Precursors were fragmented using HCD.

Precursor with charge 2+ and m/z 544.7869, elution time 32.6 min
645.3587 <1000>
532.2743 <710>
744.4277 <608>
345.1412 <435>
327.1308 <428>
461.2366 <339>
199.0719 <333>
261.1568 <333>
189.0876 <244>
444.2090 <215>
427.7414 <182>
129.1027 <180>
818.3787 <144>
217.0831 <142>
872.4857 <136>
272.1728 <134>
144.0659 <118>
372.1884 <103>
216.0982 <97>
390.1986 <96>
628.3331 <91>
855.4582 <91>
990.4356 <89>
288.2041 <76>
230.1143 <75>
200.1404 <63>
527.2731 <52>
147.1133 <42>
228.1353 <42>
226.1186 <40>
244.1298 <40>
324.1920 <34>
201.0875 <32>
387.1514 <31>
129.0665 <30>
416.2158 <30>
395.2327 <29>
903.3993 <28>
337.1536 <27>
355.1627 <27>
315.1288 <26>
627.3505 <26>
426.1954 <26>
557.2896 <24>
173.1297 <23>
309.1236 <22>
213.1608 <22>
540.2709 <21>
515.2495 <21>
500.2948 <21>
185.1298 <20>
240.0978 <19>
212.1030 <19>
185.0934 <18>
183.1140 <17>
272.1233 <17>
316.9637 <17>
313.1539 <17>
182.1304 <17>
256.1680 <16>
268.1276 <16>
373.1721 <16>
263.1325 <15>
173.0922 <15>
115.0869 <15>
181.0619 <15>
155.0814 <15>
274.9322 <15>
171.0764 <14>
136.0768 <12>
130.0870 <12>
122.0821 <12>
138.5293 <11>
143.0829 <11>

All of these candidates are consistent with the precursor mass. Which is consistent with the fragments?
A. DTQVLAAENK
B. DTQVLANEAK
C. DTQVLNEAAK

(A)

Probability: 99%
Peak identities: 115.0869 [internal AA-CO] | 129.1027 [y1-H2O] | 130.0870 [y1-NH3] | 143.0829 [internal AA] | 147.1133 [y1] | 173.0922 [internal AE-CO] | 185.1298 [internal LA] | 189.0876 [a2] | 199.0719 [b2-H2O] | 200.1404 [internal QV-CO] | 201.0875 [internal AE] | 212.1030 [internal TQ-H2O] | 213.1608 [internal VL] | 217.0831 [b2] | 228.1353 [internal QV] | 230.1143 [internal TQ] | 244.1298 [y2-NH3] | 256.1680 [internal LAA] | 261.1568 [y2] | 272.1233 [internal AAE] | 315.1288 [internal AEN] | 327.1308 [b3-H2O] | 345.1412 [b3] | 372.1884 [y3-H2O] | 373.1721 [y3-NH3] | 390.1986 [y3] | 416.2158 [a4] | 426.1954 [b4-H2O] | 427.7414 [y8-H2O++] | 444.2090 [b4] | 461.2366 [y4] | 515.2495 [y5-NH3] | 532.2743 [y5] | 540.2709 [b5-NH3] | 557.2896 [b5] | 627.3505 [y6-H2O] | 628.3331 [b6] | 645.3587 [y6] | 744.4277 [y7] | 855.4582 [y8-NH3] | 872.4857 [y8]